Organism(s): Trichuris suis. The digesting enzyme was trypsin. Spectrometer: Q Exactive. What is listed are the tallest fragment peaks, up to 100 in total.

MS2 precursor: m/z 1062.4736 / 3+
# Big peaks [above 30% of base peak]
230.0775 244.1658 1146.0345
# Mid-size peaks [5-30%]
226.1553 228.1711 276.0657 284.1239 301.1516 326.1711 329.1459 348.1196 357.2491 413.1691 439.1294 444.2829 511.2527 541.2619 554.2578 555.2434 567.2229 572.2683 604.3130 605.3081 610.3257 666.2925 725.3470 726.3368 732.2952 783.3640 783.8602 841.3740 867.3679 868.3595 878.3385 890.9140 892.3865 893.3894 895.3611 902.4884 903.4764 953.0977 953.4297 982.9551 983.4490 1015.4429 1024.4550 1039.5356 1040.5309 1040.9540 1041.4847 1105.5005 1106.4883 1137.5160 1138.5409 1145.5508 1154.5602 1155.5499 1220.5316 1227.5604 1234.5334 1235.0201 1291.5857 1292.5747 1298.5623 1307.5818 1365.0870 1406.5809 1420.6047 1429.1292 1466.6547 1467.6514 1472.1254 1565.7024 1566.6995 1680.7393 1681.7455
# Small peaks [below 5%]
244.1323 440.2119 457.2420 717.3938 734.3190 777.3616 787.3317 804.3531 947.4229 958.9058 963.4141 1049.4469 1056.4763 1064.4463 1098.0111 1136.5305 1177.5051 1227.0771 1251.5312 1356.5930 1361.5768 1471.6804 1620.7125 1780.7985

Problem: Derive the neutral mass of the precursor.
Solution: Subtract 1.00728 from the m/z and multiply the result by 3: 3184.399 Da.

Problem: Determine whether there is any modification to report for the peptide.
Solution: Yes, specifically carbamidomethylation on C6, carbamidomethylation on C16, oxidation on H17 and carbamidomethylation on C23.

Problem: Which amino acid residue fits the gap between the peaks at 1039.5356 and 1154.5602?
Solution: The gap is 115.0246, which matches aspartate (D), residue mass 115.0269.

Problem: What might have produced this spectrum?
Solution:
#1 DNVKDC[Carbamidomethyl]YPLDGQVDVC[Carbamidomethyl]H[Oxidation]DHGQIC[Carbamidomethyl]SLPK (90%)

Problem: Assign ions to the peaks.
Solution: 226.1553 (y2-H2O); 228.1711 (internal VK); 230.0775 (b2); 244.1658 (y2); 276.0657 (internal DC[Carbamidomethyl]); 301.1516 (a3); 326.1711 (internal PLD); 329.1459 (b3); 357.2491 (y3); 439.1294 (internal DC[Carbamidomethyl]Y); 440.2119 (b4-NH3); 444.2829 (y4); 457.2420 (b4); 511.2527 (internal PLDGQ); 554.2578 (b5-H2O); 555.2434 (b5-NH3); 567.2229 (internal KDC[Carbamidomethyl]Y); 572.2683 (b5); 604.3130 (y5); 717.3938 (y6); 732.2952 (b6); 734.3190 (y12^2+); 783.8602 (y13^2+); 841.3740 (y14^2+); 867.3679 (a7); 878.3385 (b7-NH3); 890.9140 (y15^2+); 895.3611 (b7); 902.4884 (y8); 953.0977 (y24^3+); 953.4297 (y24^3+ iso1); 983.4490 (y17^2+); 1039.5356 (y9); 1040.5309 (y9 iso1); 1040.9540 (y18^2+); 1056.4763 (p-H2O^3+); 1105.5005 (b9); 1146.0345 (y20^2+); 1154.5602 (y10); 1220.5316 (b10); 1227.5604 (y21^2+); 1235.0201 (b21^2+); 1298.5623 (y22-H2O^2+); 1307.5818 (y22^2+); 1356.5930 (y23-NH3^2+); 1365.0870 (y23^2+); 1406.5809 (b24-NH3^2+); 1420.6047 (y24-NH3^2+); 1429.1292 (y24^2+); 1467.6514 (y12); 1566.6995 (y13); 1681.7455 (y14); 1780.7985 (y15)